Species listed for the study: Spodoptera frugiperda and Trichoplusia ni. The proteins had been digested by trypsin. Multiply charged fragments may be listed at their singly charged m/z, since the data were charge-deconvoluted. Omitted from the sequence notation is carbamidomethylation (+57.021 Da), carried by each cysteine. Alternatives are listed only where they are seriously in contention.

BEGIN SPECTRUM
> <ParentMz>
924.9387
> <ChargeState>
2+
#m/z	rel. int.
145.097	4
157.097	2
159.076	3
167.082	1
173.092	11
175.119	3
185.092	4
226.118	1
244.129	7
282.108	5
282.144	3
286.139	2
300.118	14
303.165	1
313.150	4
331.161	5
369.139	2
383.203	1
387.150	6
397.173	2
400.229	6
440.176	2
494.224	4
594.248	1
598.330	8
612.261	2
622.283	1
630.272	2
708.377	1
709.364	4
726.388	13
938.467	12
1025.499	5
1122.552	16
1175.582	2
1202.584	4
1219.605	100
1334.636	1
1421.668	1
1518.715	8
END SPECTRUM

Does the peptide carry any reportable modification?
Negative.

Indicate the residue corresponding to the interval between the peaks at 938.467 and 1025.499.
Taking the difference yields 87.032, in agreement with serine (S), residue mass 87.032.

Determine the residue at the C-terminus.
It is arginine (R).

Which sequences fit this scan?
  TAASPSDPPSPDQPTPQR, 0.99

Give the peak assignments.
{"145.097": "a2", "157.097": "int. SP-CO", "159.076": "int. AS", "167.082": "int. SP-H2O", "173.092": "b2", "175.119": "y1", "185.092": "int. SP", "226.118": "b3-H2O", "244.129": "b3", "282.108": "int. PSD-H2O", "282.144": "int. PPS", "300.118": "int. PSD", "303.165": "a4", "313.150": "b4-H2O", "331.161": "b4", "383.203": "y3-NH3", "387.150": "int. SPSD", "397.173": "int. PSDP", "400.229": "y3", "494.224": "int. PSDPP", "598.330": "y5", "612.261": "b7-H2O", "622.283": "int. PPSPDQ", "630.272": "b7", "708.377": "y6-H2O", "709.364": "y6-NH3", "726.388": "y6", "938.467": "y8", "1025.499": "y9", "1122.552": "y10", "1202.584": "y11-NH3", "1219.605": "y11", "1334.636": "y12", "1421.668": "y13", "1518.715": "y14"}

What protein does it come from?
Monocarboxylate transporter 3 isoform X1 (LOC118275973, A0A9R0DET0, Spodoptera frugiperda), residues 770 to 787; the same sequence is also encoded elsewhere (other genes: 1).

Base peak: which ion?
The peak at m/z 1219.605 belongs to y11, i.e. the last 11 residues (PPSPDQPTPQR), charge 1+.

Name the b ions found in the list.
b2, b3, b4 and b7.

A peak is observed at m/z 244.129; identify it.
The signal at m/z 244.129 corresponds to b3, namely the first 3 residues (TAA), charge 1+.